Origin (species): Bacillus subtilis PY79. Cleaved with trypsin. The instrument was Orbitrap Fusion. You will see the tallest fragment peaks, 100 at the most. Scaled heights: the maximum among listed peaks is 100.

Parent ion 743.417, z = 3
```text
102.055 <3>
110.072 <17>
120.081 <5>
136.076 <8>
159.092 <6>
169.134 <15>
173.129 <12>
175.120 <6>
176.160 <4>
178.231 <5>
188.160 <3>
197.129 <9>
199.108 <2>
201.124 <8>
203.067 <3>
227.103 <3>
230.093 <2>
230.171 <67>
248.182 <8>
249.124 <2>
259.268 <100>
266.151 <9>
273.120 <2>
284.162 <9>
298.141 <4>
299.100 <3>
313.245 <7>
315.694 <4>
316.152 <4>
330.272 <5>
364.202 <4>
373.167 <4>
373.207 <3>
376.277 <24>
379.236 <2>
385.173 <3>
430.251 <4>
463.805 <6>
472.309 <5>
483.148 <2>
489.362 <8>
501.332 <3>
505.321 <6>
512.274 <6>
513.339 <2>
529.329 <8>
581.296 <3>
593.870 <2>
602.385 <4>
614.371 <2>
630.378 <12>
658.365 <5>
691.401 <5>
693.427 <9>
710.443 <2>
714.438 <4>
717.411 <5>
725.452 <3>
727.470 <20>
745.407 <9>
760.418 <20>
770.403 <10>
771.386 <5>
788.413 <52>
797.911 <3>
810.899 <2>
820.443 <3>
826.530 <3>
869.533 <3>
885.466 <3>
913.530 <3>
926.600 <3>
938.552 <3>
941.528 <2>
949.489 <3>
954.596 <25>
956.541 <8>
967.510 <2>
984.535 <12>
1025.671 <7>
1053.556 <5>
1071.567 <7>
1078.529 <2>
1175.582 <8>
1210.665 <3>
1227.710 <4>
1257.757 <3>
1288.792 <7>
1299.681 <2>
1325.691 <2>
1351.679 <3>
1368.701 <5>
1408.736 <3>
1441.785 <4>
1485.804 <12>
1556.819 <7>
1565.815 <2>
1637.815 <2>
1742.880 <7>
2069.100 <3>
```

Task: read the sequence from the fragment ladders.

Neutral mass 2227.229 Da (precursor m/z 743.417, 3+).

y ions: C-terminus first, starting mass water plus a proton (19.018):
y1 376.277: +357.259 = K(+229.16)
y2 505.321: +129.044 = E
y3 691.401: +186.080 = W
y4 820.443: +129.042 = E
y5 949.489: +129.046 = E
y6 1078.529: +129.040 = E
y7 1175.582: +97.053 = P
Subtracting the last y ion from MH+: 1052.65 = unidentified residues

b series | from N-terminus | start H+ (1.007):
b(n) 727.470: +726.463 = unidentified residues
b(n) 826.530: +99.060 = V
b(n) 954.596: +128.066 = Q

From b 954.596, y 1175.582 and the neutral mass: 99.07 = V

Putting the steps together: [726.463]VQVPEEEWEK(+229.16). This is not a full sequence.

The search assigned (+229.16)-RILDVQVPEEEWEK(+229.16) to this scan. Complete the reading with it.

(+229.16)-RILD accounts for the 726.463 gap (calc. 726.459).
Its calculated mass is 2227.225 Da, and the precursor gives 2227.229.

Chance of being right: 99%
Peaks accounted for:
- 376.277: y1
- 505.321: y2
- 691.401: y3
- 820.443: y4
- 949.489: y5
- 1078.529: y6
- 1175.582: y7
- 727.470: b4
- 826.530: b5
- 954.596: b6
- 710.443: b4-NH3
- 760.418: b11-H2O 2+
- 926.600: a6
- 102.055: imm. E
- 159.092: imm. W
- 230.171: tag ion